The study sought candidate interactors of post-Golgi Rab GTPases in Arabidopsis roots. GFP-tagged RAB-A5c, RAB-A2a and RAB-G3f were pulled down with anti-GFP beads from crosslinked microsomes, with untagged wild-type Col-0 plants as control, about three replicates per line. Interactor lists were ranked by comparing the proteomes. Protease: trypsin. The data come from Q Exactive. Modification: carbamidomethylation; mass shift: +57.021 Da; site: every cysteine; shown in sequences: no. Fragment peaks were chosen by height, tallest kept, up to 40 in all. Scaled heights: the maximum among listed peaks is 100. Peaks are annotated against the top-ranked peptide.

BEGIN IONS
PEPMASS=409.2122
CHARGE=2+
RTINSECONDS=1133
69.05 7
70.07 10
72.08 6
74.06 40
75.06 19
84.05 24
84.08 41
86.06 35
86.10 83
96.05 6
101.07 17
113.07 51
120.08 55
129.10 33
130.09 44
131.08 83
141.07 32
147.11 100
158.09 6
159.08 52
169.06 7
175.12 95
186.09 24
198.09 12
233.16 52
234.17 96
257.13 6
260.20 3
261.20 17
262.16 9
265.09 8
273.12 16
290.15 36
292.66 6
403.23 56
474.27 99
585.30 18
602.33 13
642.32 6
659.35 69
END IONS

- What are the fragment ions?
  y1 (175.12), y2 (290.15), y3 (403.23), y4 (474.27), y5 (602.33), y6 (659.35), b2 (159.08), y1-NH3 (158.09), y2-NH3 (273.12), y5-NH3 (585.30), y5-H2O++ (292.66), y6-NH3 (642.32), b2-H2O (141.07), b3-H2O (198.09), a2 (131.08), int GQ (186.09), int GQA (257.13), immonium T (74.06), immonium Q-NH3 (84.05), immonium L/I (86.10), immonium Q (101.07)

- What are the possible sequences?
  GTGQALDR - firm, 99%

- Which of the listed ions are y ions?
  y1, y2, y3, y4, y5 and y6.